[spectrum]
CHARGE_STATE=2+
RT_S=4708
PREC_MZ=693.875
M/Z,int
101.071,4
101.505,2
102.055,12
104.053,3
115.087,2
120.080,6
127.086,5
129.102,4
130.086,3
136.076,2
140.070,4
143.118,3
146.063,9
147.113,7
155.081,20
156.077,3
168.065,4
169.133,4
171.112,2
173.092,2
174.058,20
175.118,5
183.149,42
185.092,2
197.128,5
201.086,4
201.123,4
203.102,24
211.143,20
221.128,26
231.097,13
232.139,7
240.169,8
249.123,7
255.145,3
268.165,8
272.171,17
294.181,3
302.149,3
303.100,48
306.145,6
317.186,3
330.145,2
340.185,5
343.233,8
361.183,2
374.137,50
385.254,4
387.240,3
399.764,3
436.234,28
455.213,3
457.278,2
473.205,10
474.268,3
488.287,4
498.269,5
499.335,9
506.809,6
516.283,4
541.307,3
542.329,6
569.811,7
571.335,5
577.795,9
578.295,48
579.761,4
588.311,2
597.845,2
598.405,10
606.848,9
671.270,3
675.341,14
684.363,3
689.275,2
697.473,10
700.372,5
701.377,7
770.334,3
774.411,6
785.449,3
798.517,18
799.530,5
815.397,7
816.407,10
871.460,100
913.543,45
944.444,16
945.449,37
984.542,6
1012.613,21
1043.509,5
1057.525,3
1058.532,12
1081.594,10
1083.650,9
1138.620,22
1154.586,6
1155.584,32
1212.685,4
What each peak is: 102.055: immonium E | 120.080: immonium F | 175.118: y1 | 221.128: a2 | 232.139: y2 | 249.123: b2 | 268.165: internal GPL | 302.149: internal FGP | 306.145: b3 | 361.183: y3 | 436.234: y8 2+ | 474.268: y4 | 488.287: a5 | 498.269: b5-H2O | 516.283: b5 | 541.307: y10 2+ | 569.811: y11 2+ | 588.311: y5 | 675.341: y6 | 774.411: y7 | 871.460: y8 | 984.542: y9 | 1081.594: y10 | 1138.620: y11 | 1155.584: b11
Proposed sequence: TFGPLPVSNIEGR (very strong, 99%)
Modifications: none | Molecular formula: C62H99N17O19 | Bond coverage: 11 of 12 | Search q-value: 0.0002 | Protein match: Peptidase S26 domain-containing protein (AXG93_2255s1140, A0A176W907) | Protein positions: 148-160 | Organism: Marchantia polymorpha | Measured neutral mass: 1385.735 Da
Probably mixed in: TEPIEDEWIPR, 2+, precursor 692.84. Ions: 231.097: b2 | 272.171: y2 | 385.254: y3 | 571.335: y4 | 700.372: y5 | 944.444: y7 | 1057.525: y8 | 1154.586: y9

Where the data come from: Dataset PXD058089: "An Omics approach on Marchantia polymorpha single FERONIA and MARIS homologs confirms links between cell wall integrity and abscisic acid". Sample species: Marchantia polymorpha. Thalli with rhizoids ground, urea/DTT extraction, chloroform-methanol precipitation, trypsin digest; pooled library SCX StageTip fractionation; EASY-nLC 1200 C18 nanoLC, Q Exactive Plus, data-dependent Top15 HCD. Proteins were subjected to digestion with trypsin. The fragmentation method was HCD, and the measurements were made on Q Exactive Plus.